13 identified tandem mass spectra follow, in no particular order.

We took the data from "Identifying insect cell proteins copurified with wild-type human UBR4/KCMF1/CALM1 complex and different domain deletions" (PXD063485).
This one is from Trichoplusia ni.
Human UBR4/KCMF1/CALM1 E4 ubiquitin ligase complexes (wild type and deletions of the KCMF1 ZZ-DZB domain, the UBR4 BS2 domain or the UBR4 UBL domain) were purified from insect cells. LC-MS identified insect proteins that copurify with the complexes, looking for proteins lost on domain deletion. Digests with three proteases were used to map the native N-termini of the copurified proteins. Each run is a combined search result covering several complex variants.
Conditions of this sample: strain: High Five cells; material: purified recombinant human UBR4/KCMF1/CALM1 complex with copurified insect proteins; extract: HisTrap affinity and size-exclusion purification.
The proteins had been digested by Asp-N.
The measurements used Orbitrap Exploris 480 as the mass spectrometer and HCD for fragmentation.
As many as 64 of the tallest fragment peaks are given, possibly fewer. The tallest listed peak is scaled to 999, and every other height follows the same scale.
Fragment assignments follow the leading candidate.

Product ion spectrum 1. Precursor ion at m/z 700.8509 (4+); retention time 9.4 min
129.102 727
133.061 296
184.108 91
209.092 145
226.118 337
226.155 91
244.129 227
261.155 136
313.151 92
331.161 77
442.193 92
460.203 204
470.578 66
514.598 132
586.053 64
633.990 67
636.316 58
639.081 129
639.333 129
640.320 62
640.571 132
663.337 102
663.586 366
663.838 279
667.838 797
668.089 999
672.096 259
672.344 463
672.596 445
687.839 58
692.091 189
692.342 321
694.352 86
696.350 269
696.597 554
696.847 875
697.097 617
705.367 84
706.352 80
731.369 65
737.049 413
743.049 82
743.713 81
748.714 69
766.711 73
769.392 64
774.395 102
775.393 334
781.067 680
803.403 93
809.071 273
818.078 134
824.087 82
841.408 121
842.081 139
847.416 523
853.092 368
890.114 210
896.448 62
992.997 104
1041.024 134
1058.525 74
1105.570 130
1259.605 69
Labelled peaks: y1 (133.061) | b2-H2O (226.118) | b2 (244.129) | y2 (261.155) | b3-H2O (313.151) | b3 (331.161) | b4-H2O (442.193) | b4 (460.203) | y13^3 (514.598) | y16^3 (633.990) | y23^4 (672.096) | y23^4 M+1 (672.344) | y23^4 M+2 (672.596) | y12-NH3^2 (694.352) | precursor-H2O^4 (696.350) | precursor-NH3^4 (696.597) | precursor-NH3^4 M+1 (696.847) | precursor-NH3^4 M+2 (697.097) | y19^3 (748.714) | y20^3 (781.067) | b21^3 (809.071) | y21^3 (824.087) | b22^3 (847.416) | y22^3 (853.092) | b23^3 (890.114) | y18^2 (1058.525) | b11 (1259.605)
Rank 1: DKSEPKSEKTEHRSERAETKADKN - 90%
Modified residues: none; Formula: C113H190N38O45; Calculated monoisotopic mass: 2799.3747 Da; Bonds covered: 11 of 23; Species: Trichoplusia ni

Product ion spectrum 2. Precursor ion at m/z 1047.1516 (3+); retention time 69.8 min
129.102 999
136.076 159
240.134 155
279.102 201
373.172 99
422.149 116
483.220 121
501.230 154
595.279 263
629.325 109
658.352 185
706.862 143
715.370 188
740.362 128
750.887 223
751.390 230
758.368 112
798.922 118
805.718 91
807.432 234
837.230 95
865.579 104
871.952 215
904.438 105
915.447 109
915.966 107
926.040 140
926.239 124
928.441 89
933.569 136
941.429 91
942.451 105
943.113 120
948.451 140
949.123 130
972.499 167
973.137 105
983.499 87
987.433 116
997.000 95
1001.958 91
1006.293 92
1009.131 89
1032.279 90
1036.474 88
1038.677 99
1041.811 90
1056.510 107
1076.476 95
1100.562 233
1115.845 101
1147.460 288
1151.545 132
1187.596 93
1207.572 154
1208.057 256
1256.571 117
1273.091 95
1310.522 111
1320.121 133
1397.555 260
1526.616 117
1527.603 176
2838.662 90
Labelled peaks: imm(Y) (136.076) | y2 (279.102) | b3 (373.172) | C[Carbamidomethyl]FN internal (422.149) | b4-H2O (483.220) | b4 (501.230) | y5 (595.279) | b5 (629.325) | b11^2 (658.352) | b12-NH3^2 (706.862) | b12^2 (715.370) | b6-H2O (740.362) | b13^2 (750.887) | b13^2 M+1 (751.390) | b6 (758.368) | b14-NH3^2 (798.922) | b14^2 (807.432) | b15^2 (871.952) | b8 (972.499) | y8 (987.433) | b17^2 (997.000) | b9 (1100.562) | y9 (1147.460) | b10 (1187.596) | b20^2 (1207.572) | b21^2 (1273.091) | y10 (1310.522) | y22^2 (1320.121) | y11 (1397.555) | y12 (1526.616)
Rank 1: DEKQKETIQSKNALESYC[Carbamidomethyl]FNMKSTME - 99%
Modified residues: carbamidomethylation on C18; Formula: C131H211N35O48S3; Calculated monoisotopic mass: 3138.4308 Da; Bonds covered: 18 of 25

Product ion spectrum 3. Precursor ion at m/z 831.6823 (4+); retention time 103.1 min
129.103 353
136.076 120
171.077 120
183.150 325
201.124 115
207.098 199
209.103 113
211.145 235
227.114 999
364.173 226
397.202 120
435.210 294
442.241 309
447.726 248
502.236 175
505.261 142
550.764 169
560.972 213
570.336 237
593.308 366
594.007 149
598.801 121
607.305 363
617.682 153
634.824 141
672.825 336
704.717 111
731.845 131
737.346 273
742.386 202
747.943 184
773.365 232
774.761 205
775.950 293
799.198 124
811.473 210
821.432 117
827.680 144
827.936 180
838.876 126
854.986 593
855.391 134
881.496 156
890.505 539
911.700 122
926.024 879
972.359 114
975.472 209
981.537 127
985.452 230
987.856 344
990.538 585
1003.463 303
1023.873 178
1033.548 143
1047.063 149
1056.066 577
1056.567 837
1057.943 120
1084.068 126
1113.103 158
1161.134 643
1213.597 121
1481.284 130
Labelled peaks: PL-CO internal (183.150) | y2-H2O (209.103) | PL internal (211.145) | y2 (227.114) | y3 (364.173) | y4 (435.210) | b4 (442.241) | b9^2 (502.236) | b10^2 (550.764) | b5 (570.336) | y17^3 (594.007) | b11^2 (607.305) | y18^3 (617.682) | b12^2 (672.825) | b13^2 (737.346) | b7 (742.386) | y14^2 (775.950) | y15^2 (811.473) | y16^2 (854.986) | y17-H2O^2 (881.496) | y17^2 (890.505) | y18^2 (926.024) | a9 (975.472) | y19-H2O^2 (981.537) | b9-H2O (985.452) | y19^2 (990.538) | b9 (1003.463) | y20-H2O^2 (1047.063) | y20^2 (1056.066) | y20^2 M+1 (1056.567) | y22^2 (1161.134) | b11 (1213.597)
Rank 1: DRGIKGDC[Carbamidomethyl]TPLMEAASAGHVDIVRLLIAHHA - 99%
Modified residues: carbamidomethylation on C8; Formula: C142H235N45O43S2; Calculated monoisotopic mass: 3322.7027 Da; Bonds covered: 15 of 30; Species: Trichoplusia ni

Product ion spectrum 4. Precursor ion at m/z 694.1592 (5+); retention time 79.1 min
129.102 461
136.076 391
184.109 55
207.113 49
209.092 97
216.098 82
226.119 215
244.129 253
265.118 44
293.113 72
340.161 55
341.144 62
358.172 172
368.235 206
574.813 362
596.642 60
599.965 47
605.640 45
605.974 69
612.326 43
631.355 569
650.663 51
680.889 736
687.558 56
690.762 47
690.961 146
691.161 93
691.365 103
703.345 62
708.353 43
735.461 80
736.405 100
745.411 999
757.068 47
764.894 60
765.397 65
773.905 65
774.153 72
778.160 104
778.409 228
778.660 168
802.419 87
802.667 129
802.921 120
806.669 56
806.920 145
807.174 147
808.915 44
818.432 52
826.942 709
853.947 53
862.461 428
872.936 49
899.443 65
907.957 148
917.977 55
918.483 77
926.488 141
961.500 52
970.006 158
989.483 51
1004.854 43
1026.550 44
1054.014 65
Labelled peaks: imm(Y) (136.076) | SQ internal (216.098) | b2-H2O (226.119) | b2 (244.129) | YE-CO internal (265.118) | YE internal (293.113) | b3-H2O (340.161) | b3-NH3 (341.144) | b3 (358.172) | y5^2 (368.235) | y9^2 (574.813) | b16^3 (605.640) | b16^3 M+1 (605.974) | y10^2 (631.355) | y11^2 (680.889) | precursor-NH3^5 (690.762) | precursor-NH3^5 M+1 (690.961) | precursor-NH3^5 M+2 (691.161) | precursor-NH3^5 M+3 (691.365) | b12^2 (708.353) | y5 (735.461) | y12-H2O^2 (736.405) | y12^2 (745.411) | b13^2 (764.894) | b13^2 M+1 (765.397) | y13-NH3^2 (818.432) | y13^2 (826.942) | y14-NH3^2 (853.947) | y14^2 (862.461) | b16-NH3^2 (899.443) | b16^2 (907.957) | y15-NH3^2 (917.977) | y15-NH3^2 M+1 (918.483) | y15^2 (926.488) | y16-NH3^2 (961.500) | y16^2 (970.006) | b17^2 (989.483) | y25^3 (1004.854) | y17^2 (1026.550) | b18^2 (1054.014)
Rank 1: DKNPNEGEKFKQISQAYEVLSNPDKRRIY - 90%
Modified residues: none; Formula: C152H240N44O49; Calculated monoisotopic mass: 3465.7641 Da; Bonds covered: 13 of 28; Species: Trichoplusia ni

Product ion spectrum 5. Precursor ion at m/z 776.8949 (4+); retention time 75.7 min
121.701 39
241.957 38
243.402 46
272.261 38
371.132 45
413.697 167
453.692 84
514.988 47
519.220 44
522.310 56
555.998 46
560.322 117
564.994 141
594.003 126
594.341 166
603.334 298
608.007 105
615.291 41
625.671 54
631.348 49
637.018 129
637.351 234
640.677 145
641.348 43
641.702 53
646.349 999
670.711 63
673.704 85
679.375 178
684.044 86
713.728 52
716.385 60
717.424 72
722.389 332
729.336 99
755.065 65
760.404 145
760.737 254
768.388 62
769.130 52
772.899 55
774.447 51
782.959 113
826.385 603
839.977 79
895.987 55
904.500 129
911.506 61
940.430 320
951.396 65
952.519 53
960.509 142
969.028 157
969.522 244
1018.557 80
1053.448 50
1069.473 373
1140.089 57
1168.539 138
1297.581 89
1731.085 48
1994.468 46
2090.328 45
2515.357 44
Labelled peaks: y6^2 (413.697) | b14^3 (522.310) | b15^3 (560.322) | b16^3 (603.334) | y4 (615.291) | b17^3 (646.349) | b18^3 (679.375) | b13-NH3^2 (717.424) | b19^3 (722.389) | y5 (729.336) | b20^3 (760.404) | b20^3 M+1 (760.737) | b14-NH3^2 (774.447) | b14^2 (782.959) | y6 (826.385) | b15^2 (839.977) | b16-NH3^2 (895.987) | b16^2 (904.500) | y7 (940.430) | b17-NH3^2 (960.509) | b17^2 (969.028) | b17^2 M+1 (969.522) | b18^2 (1018.557) | y8 (1069.473) | b20^2 (1140.089) | y9 (1168.539) | y10 (1297.581)
Rank 1: DVRSNRVRALLGLNNEEVENPNYRNY - 90%
Modified residues: none; Formula: C131H210N44O44; Calculated monoisotopic mass: 3103.5548 Da; Bonds covered: 9 of 25; Species: Trichoplusia ni

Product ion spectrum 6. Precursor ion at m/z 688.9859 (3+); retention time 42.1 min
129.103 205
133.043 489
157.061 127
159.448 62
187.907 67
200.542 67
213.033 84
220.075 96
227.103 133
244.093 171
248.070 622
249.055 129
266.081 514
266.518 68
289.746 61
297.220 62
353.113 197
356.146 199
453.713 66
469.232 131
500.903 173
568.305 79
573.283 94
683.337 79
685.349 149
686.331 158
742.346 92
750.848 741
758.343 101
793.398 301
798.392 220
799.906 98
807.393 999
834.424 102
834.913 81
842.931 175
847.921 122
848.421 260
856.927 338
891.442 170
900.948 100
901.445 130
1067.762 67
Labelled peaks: imm(C(cam)) (133.043) | PE internal (227.103) | EN internal (244.093) | y2-H2O (248.070) | y2 (266.081) | y3 (353.113) | PEE internal (356.146) | PEEL internal (469.232) | b10^2 (573.283) | b12^2 (686.331) | b13^2 (750.848) | b6 (758.343) | b14-H2O^2 (798.392) | b14^2 (807.393) | b15-H2O^2 (847.921) | b15-NH3^2 (848.421) | b15^2 (856.927) | b16-H2O^2 (891.442)
Rank 1: DDRENKKTGTPEELVSC[Carbamidomethyl]S - 90%
Modified residues: carbamidomethylation on C17; Formula: C82H137N25O35S; Calculated monoisotopic mass: 2063.9430 Da; Bonds covered: 7 of 17; Species: Trichoplusia ni

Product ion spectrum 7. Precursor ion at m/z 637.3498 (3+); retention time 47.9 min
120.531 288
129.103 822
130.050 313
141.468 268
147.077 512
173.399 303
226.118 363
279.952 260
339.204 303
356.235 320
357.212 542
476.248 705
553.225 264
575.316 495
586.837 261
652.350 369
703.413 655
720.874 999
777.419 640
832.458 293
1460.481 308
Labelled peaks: b2-H2O (226.118) | b3-H2O (339.204) | b3 (357.212) | y4 (476.248) | y5 (575.316) | y11^2 (652.350) | y6 (703.413) | y12^2 (720.874) | y13^2 (777.419) | y7 (832.458)
Rank 1: DKIIHQETLEKVTAER - 90%
Modified residues: none; Formula: C82H140N24O28; Calculated monoisotopic mass: 1909.0269 Da; Bonds covered: 7 of 15; Species: Trichoplusia ni

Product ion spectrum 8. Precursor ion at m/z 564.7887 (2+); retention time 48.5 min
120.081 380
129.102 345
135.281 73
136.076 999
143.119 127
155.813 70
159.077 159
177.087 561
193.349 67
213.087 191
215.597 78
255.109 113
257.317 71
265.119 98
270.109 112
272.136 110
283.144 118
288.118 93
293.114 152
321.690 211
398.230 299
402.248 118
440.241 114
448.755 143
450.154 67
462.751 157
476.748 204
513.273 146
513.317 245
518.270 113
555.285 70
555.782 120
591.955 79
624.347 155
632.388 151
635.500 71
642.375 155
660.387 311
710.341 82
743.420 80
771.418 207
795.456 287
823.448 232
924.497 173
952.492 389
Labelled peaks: imm(F) (120.081) | imm(Y) (136.076) | y2-H2O (159.077) | y2 (177.087) | b2-NH3 (255.109) | YE-CO internal (265.119) | b2 (272.136) | y3-H2O (288.118) | YE internal (293.114) | b5-H2O^2 (321.690) | b7^2 (476.748) | b4 (513.317) | b8-H2O^2 (518.270) | precursor-H2O^2 (555.782) | a5 (632.388) | b5-H2O (642.375) | b5 (660.387) | a6 (795.456) | b6 (823.448) | a7 (924.497) | b7 (952.492)
Rank 1: DRLKFYETG - 99%
Modified residues: none; Formula: C51H77N13O16; Calculated monoisotopic mass: 1127.5611 Da; Bonds covered: 5 of 8; Species: Trichoplusia ni

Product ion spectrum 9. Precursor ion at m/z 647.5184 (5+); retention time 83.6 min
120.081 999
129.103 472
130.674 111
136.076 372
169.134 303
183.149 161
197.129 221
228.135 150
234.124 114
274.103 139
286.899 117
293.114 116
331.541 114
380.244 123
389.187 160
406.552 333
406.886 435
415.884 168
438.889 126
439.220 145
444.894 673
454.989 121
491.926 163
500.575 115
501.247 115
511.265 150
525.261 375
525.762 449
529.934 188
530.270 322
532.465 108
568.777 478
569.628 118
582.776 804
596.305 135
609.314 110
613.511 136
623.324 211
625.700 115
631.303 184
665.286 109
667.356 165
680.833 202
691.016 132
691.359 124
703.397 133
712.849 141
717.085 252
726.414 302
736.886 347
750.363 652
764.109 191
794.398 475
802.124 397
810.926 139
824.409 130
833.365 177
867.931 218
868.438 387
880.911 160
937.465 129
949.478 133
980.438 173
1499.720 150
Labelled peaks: imm(F) (120.081) | imm(Y) (136.076) | y3-H2O (274.103) | b13^3 (491.926) | y13^3 (500.575) | b14^3 (529.934) | b14^3 M+1 (530.270) | b10^2 (582.776) | b11^2 (631.303) | PLATHF internal (667.356) | b12^2 (680.833) | y13^2 (750.363) | b14^2 (794.398) | y7 (833.365) | b15^2 (867.931) | b15^2 M+1 (868.438) | y15^2 (880.911) | y16^2 (937.465) | y8 (980.438) | y13 (1499.720)
Rank 1: DPQKRGSEEHPVINFPLATHFSYKYESG - 90%
Modified residues: none; Formula: C146H213N39O45; Calculated monoisotopic mass: 3232.5578 Da; Bonds covered: 8 of 27; Species: Trichoplusia ni

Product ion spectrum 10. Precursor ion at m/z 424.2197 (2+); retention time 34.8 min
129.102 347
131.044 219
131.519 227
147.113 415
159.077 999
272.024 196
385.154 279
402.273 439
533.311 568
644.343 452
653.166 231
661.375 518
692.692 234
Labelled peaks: y1-H2O (129.102) | y1 (147.113) | a2 (159.077) | y4 (402.273) | y5 (533.311) | y6-NH3 (644.343) | y6 (661.375)
Rank 1: DAQMAALK - 99%
Modified residues: none; Formula: C35H62N10O12S; Calculated monoisotopic mass: 846.4269 Da; Bonds covered: 4 of 7; Species: Trichoplusia ni

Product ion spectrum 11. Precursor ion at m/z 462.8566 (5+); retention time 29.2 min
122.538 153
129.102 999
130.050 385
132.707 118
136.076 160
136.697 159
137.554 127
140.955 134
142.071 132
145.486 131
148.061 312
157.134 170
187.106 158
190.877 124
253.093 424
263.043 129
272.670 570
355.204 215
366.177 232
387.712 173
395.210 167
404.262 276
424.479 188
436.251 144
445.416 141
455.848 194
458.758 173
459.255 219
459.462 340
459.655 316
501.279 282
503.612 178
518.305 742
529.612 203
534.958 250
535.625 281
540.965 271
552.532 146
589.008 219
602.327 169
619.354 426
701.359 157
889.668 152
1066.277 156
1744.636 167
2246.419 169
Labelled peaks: y1-H2O (129.102) | b2 (253.093) | b6^2 (355.204) | b3 (366.177) | y3 (404.262) | b11^3 (436.251) | precursor-H2O^5 (459.255) | y4-NH3 (501.279) | y4 (518.305) | b14^3 (540.965) | y5-NH3 (602.327) | y5 (619.354)
Rank 1: DHLKSKILKENAENATNTRK - 90%
Modified residues: none; Formula: C97H168N32O33; Calculated monoisotopic mass: 2309.2452 Da; Bonds covered: 8 of 19; Species: Trichoplusia ni

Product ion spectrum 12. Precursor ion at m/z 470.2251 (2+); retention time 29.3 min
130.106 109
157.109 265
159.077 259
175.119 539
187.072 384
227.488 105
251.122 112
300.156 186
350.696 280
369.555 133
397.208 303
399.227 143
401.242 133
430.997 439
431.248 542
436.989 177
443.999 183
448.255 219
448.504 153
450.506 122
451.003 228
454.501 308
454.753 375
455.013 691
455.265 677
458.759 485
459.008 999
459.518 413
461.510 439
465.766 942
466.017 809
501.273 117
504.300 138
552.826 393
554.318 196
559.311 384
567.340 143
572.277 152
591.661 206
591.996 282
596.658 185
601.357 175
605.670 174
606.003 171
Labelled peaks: a2 (159.077) | b2 (187.072) | y3 (300.156) | y4 (397.208)
Rank 1: DAAPTSPPPS - 90%
Modified residues: none; Formula: C40H62N10O16; Calculated monoisotopic mass: 938.4345 Da; Bonds covered: 3 of 9; Species: Trichoplusia ni

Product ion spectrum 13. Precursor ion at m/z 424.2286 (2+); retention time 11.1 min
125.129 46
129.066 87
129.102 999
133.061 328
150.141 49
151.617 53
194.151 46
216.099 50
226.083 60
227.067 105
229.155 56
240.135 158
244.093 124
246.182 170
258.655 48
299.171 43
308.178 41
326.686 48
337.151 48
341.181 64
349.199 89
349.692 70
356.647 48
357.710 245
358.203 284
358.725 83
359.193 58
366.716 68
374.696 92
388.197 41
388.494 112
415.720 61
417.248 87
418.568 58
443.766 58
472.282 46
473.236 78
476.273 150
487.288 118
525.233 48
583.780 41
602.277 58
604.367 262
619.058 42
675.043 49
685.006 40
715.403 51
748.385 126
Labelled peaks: a2 (216.099) | b2-H2O (226.083) | b2-NH3 (227.067) | y2-NH3 (229.155) | b2 (244.093) | y2 (246.182) | KTE-H2O internal (341.181) | y6-H2O^2 (357.710) | KTE internal (359.193) | y6^2 (366.716) | precursor-NH3^2 (415.720) | b4 (473.236) | y4 (476.273) | KTEK internal (487.288) | b5 (602.277) | y5 (604.367) | y6-NH3 (715.403)
Rank 1: DQKTEKV - 99%
Modified residues: none; Formula: C35H62N10O14; Calculated monoisotopic mass: 846.4447 Da; Bonds covered: 5 of 6; Species: Trichoplusia ni